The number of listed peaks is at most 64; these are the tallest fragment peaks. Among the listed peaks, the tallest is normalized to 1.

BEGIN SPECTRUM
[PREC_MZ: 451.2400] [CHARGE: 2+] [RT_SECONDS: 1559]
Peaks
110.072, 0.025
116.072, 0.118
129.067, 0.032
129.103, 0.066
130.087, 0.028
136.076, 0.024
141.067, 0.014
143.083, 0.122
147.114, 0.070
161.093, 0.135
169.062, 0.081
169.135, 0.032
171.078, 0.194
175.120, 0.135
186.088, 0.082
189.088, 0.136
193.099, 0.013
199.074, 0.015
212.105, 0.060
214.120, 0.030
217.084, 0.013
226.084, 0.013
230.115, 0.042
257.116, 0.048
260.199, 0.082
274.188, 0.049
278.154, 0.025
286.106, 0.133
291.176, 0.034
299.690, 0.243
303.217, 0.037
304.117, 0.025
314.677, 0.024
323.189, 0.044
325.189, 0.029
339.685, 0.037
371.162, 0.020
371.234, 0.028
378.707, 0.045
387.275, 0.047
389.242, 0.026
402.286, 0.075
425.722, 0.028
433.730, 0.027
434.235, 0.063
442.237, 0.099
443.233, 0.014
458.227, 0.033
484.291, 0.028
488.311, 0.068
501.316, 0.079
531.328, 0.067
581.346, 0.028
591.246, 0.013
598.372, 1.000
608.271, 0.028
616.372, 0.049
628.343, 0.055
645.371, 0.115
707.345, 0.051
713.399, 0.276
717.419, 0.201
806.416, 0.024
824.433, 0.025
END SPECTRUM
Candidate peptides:
1. STDPNIVR	90%
Mods: none
Elemental formula: C37H64N12O14
Precursor mass error: -1.2 ppm
Explained intensity: 56%
From protein: Transcription initiation factor TFIID subunit 7-like (TAF7L, Q5H9L4)
Residues: 199-206
Observed mass: 900.465 Da
Order not fixed by the main ion series: S1-T2
Interpreted peaks: 161.09: a2; 171.08: b2-H2O; 175.12: y1; 189.09: b2; 199.07: TD-H2O internal; 212.11: PN internal; 217.08: TD internal; 274.19: y2; 286.11: b3-H2O; 291.18: y5-NH3^2+; 299.69: y5^2+; 304.12: b3; 325.19: PNI internal; 387.28: y3; 442.24: precursor-H2O^2+; 484.29: y4-NH3; 501.32: y4; 581.35: y5-NH3; 598.37: y5; 713.40: y6

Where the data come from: organism=Homo sapiens. Fragmentation mode: HCD.